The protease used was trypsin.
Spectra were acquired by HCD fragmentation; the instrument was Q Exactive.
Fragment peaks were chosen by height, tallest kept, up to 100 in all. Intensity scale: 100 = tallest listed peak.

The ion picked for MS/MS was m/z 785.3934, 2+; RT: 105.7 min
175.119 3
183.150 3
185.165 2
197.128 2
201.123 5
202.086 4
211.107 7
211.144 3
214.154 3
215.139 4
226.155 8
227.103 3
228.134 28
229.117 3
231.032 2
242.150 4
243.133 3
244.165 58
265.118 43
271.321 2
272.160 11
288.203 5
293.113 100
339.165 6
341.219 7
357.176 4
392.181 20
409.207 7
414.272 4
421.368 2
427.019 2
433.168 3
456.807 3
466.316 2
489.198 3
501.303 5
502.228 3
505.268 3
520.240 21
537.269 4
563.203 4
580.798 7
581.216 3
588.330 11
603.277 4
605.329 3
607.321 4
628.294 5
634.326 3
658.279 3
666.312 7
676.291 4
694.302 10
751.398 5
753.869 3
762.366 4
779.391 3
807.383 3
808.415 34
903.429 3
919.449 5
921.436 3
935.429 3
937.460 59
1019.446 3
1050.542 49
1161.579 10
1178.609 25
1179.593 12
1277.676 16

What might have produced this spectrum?
1) YEVQIEGYSSGIPK | confident

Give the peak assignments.
internal IP-CO (183.150) | internal EV-CO (201.123) | internal EV-H2O (211.107) | internal IP (211.144) | internal QI-CO (214.154) | internal IE-CO (215.139) | y2-H2O (226.155) | internal VQ (228.134) | internal EV (229.117) | internal QI (242.150) | internal IE (243.133) | y2 (244.165) | a2 (265.118) | b2 (293.113) | internal EVQ-H2O (339.165) | internal VQI (341.219) | internal EVQ (357.176) | b3 (392.181) | y4 (414.272) | y5 (501.303) | b4-H2O (502.228) | b4 (520.240) | y11-H2O++ (580.798) | y6 (588.330) | y7 (751.398) | b6 (762.366) | y8 (808.415) | y9-H2O (919.449) | y9 (937.460) | y10 (1050.542) | y11-NH3 (1161.579) | y11 (1178.609) | y12 (1277.676)

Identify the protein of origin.
Homoserine kinase (thrB, O67332), residues 38 to 51.

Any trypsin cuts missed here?
It has none.

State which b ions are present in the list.
b2, b3, b4 and b6.